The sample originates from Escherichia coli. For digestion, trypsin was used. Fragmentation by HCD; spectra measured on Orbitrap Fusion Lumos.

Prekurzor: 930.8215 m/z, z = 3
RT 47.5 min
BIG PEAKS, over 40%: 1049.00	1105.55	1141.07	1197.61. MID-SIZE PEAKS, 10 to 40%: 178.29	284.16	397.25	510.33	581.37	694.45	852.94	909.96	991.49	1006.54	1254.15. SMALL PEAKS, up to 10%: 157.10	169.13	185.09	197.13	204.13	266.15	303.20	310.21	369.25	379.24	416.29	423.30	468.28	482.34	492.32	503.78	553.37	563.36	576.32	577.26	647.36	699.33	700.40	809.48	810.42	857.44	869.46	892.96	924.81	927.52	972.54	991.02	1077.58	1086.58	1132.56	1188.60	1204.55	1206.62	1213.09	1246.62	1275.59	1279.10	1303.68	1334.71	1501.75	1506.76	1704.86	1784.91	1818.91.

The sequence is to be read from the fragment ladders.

Precursor record: m/z 930.8215 | charge 3+ | neutral mass 2789.443 Da.

y ions, from the C-terminus, starting at water plus a proton (19.018):
y2 204.13: +185.11 = a gap that fits G + K (order open)
y3 303.20: +99.07 = V
y4 416.29: +113.09 = L/I
y5 576.32: +160.03 = C(+57.02)
y6 647.36: +71.04 = A
y7 810.42: +163.06 = Y
y9 1006.54: +196.12 = a gap that fits P + V (order open)
y10 1077.58: +71.04 = A
y11 1206.62: +129.04 = E
y12 1334.71: +128.09 = K
y14 1506.76: +172.05 = a gap that fits D + G (order open)
y16 1704.86: +198.10 = a gap that fits P + T (order open)
y17 1818.91: +114.05 = N
Whole peptide (MH+) minus the last y ion: 971.54 = a gap that this step does not resolve

Stepping through the b ions from the N-terminus, beginning from a proton (1.007):
b2 185.09: +184.08 = a gap that fits P + S (order open)
b3 284.16: +99.07 = V
b4 397.25: +113.09 = L/I
b5 510.33: +113.08 = L/I
b6 581.37: +71.04 = A
b7 694.45: +113.08 = L/I
b8 809.48: +115.03 = D
b9 972.54: +163.06 = Y
b10 1086.58: +114.04 = N
b? 1784.91: +698.33 = a gap that this step does not resolve

Partial sequence: {184.08}VLLALDYN{198.10}{172.05}KEA{196.12}YAC[+57.0215]LV{185.11}. Leu and Ile weigh the same, so both are written L.

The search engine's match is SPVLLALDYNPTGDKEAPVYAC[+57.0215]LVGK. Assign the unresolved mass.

Gap 184.08 -> SP (184.085)
Gap 198.10 -> PT (198.100)
Gap 172.05 -> GD (172.048)
Gap 196.12 -> PV (196.121)
Gap 185.11 -> GK (185.116)
Calculated mass 2789.431 Da; observed 2789.443 Da.

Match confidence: firm
Fragment annotation: a2 = 157.10; internal-PV-28 = 169.13; b2 = 185.09; internal-PV = 197.13; y2 = 204.13; b3-18 = 266.15; b3 = 284.16; y3 = 303.20; internal-PVL = 310.21; a4 = 369.25; b4-18 = 379.24; b4 = 397.25; y4 = 416.29; internal-PVLL = 423.30; a5 = 482.34; b5-18 = 492.32; y9^2 = 503.78; b5 = 510.33; a6 = 553.37; b6-18 = 563.36; y5 = 576.32; b6 = 581.37; y6 = 647.36; b7 = 694.45; b8 = 809.48; y7 = 810.42; y16^2 = 852.94; b16^2 = 857.44; y24^3 = 869.46; b17^2 = 892.96; y17^2 = 909.96; prec-18^3 = 924.81; b9 = 972.54; b19^2 = 991.02; y18^2 = 991.49; y9 = 1006.54; y19^2 = 1049.00; y10 = 1077.58; b10 = 1086.58; y20^2 = 1105.55; y21-17^2 = 1132.56; y21^2 = 1141.07; y11-18 = 1188.60; y22^2 = 1197.61; y11 = 1206.62; y23^2 = 1254.15; y24^2 = 1303.68; y12 = 1334.71; y14 = 1506.76; y16 = 1704.86; b17 = 1784.91; y17 = 1818.91